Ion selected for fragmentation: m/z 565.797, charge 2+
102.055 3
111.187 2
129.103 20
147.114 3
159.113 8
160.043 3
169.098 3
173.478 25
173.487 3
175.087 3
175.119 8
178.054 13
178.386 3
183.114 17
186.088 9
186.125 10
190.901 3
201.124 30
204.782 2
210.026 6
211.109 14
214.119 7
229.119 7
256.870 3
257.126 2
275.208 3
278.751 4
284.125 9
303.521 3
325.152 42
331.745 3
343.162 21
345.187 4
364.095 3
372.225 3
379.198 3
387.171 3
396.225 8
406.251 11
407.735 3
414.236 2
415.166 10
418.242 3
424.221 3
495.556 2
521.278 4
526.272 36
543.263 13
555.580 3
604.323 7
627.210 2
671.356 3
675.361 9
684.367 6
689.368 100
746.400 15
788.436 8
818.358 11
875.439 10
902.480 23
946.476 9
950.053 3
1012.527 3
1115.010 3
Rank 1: EVNVPADMKK (high, 99%)
Molecular formula: C48H83N13O16S; Calculated mass: 1129.5801 Da; Bond coverage: 7 of 9; Organism: Nitratidesulfovibrio vulgaris; Neutral mass: 1129.579 Da; Order not shown by the fragments: E1-V2, P5-A6
Peak annotations: a1 = 102.055 | y1-H2O = 129.103 | y1 = 147.114 | internal-PA = 169.098 | internal-VN-CO = 186.125 | a2 = 201.124 | b2-H2O = 211.109 | internal-VN = 214.119 | b2 = 229.119 | y2 = 275.208 | internal-PAD = 284.125 | b3-H2O = 325.152 | b3 = 343.162 | y6++ = 345.187 | y3 = 406.251 | internal-PADM = 415.166 | b4-H2O = 424.221 | y4 = 521.278 | internal-PADMK = 543.263 | y6-H2O = 671.356 | y6 = 689.368 | y7 = 788.436 | y8 = 902.480
Likely also present: ANAEAAWTAAR [z=2] - y1 = 175.119 | b2 = 186.088 | b3 = 257.126 | y4 = 418.242 | y5 = 604.323 | y6 = 675.361 | y7 = 746.400 | y8 = 875.439 | y9 = 946.476

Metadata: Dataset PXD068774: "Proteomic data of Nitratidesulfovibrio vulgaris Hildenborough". Sample from Nitratidesulfovibrio vulgaris str. Hildenborough. Cell pellets freeze-thaw lysed, deoxycholate, DTT/IAA, in-solution trypsin digestion, BSA spike, C18 ziptip desalting; nanoLC C18 120-min gradient, Orbitrap Fusion positive mode, CID MS2 in ion trap, label-free. Sample conditions: strain: Hildenborough DSM 644; material: whole cell pellet; treatment: no sulfamethoxazole; dose: 0 µM; medium: hydrogen, acetate, sulfate; time: day 31, late stationary phase; extract: tryptic digest of crude extract. Proteolytic enzyme: trypsin. The fragmentation method was HCD, and the measurements were made on Orbitrap Fusion.